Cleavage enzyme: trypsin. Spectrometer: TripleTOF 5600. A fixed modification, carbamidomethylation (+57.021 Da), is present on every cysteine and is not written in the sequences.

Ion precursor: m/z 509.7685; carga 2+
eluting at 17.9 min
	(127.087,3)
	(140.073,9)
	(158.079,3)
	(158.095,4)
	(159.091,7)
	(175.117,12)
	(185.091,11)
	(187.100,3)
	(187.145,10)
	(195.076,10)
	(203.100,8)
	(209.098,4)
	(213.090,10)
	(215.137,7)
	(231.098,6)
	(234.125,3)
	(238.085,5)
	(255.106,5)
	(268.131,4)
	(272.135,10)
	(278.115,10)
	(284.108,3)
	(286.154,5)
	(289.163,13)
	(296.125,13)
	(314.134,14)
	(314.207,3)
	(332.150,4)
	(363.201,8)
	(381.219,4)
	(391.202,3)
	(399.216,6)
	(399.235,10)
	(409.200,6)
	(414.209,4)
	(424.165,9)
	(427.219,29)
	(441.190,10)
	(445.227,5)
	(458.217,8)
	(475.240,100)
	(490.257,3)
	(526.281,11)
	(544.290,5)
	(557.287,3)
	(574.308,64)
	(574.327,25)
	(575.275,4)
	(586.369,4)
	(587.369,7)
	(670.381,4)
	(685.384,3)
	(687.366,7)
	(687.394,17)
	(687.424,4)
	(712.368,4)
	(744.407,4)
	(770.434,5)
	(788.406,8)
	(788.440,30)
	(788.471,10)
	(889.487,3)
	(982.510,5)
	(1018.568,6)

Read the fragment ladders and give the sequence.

Precursor m/z = 509.7685, charge = 2+, neutral mass = 1017.522 Da.

y ladder from the C-terminus, baseline water + proton = 19.018:
y1 175.117: +156.099 = R
y2 289.163: +114.046 = N
y3 475.240: +186.077 = W
y4 574.308: +99.068 = V
y5 687.394: +113.086 = L/I
y6 788.440: +101.046 = T
y7 889.487: +101.047 = T
Gap between the last y ion and the whole peptide (MH+): 129.04 = E

The b-ion series, read from the N-terminus, with a start of 1.007 (one proton):
b2 231.098: +230.091 = possibly E + T, or M + V (order not shown)
b4 445.227: +214.129 = possibly L/I + T (order not shown)
b5 544.290: +99.063 = V
Mass difference, last b ion to MH+ minus H2O: 456.23 = an unread stretch

The peptide comes out as ETTLVWNR, calculated mass 1017.524 Da. Note that the steps do not separate L from I.

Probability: 99%
Marked peaks: y1+ at 175.117, y2+ at 289.163, y3+ at 475.240, y4+ at 574.308, y5+ at 687.394, y6+ at 788.440, y7+ at 889.487, b2+ at 231.098, b4+ at 445.227, b5+ at 544.290, y1-NH3+ at 158.095, y2-NH3+ at 272.135, y3-NH3+ at 458.217, y4-NH3+ at 557.287, y6-H2O+ at 770.434, b2-H2O+ at 213.090, b3-H2O+ at 314.134, b4-H2O+ at 427.219, b5-H2O+ at 526.281, b6-H2O+ at 712.368, a2+ at 203.100, int(TL-CO) at 187.145, int(TL) at 215.137, int(VW) at 286.154, int(TLV) at 314.207, int(LVW) at 399.235, immonium W at 159.091